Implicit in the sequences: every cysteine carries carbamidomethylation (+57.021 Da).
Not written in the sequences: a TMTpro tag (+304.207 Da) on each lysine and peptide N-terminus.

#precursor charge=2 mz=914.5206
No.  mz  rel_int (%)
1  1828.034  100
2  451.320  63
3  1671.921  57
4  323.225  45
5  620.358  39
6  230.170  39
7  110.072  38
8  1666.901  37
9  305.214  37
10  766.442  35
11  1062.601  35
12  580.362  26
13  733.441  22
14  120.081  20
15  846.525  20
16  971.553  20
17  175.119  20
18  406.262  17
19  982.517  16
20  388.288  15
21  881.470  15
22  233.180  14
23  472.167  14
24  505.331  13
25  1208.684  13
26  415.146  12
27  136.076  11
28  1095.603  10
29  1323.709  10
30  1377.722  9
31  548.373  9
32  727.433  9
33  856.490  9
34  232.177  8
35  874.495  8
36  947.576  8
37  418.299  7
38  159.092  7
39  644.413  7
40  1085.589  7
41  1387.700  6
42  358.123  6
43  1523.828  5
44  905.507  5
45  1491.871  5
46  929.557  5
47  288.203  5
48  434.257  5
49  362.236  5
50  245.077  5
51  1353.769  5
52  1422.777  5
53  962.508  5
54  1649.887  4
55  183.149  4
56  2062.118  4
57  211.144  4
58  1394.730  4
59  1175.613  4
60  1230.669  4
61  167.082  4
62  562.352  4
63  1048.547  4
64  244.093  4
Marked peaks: immonium W at 159.092, intact tag at 305.214, b1 at 406.262, y1 at 451.320, b2 at 505.331, y2-H2O at 562.352, y2 at 580.362, b3 at 620.358, b4 at 733.441, y3 at 766.442, b5 at 846.525, y4 at 881.470, precursor-H2O^2 at 905.507, b6-H2O at 929.557, b6 at 947.576, y5 at 982.517, b7 at 1062.601, y6 at 1095.603, y7 at 1208.684, b8-H2O at 1230.669, y8 at 1323.709, b9 at 1377.722, y9 at 1422.777, precursor at 1828.034
Peptide matches:
#1 TVDLLTDWEK (99%)
Formula: C71[13C]14H136N14[15N]4O25 | Precursor error: -0.5 ppm | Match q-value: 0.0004 | Taxon: Python bivittatus | Neutral mass: 1827.027 Da

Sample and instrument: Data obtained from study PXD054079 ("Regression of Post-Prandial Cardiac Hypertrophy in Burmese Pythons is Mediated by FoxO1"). Organism(s): Python bivittatus. The sample: material: heart ventricle tissue; mixed: pooled feeding timepoints (TMT multiplex). Proteins were proteolysed with trypsin. Instrument of acquisition: Q Exactive HF-X. Fragments with a clear isotope pattern were recalculated as singly charged ions.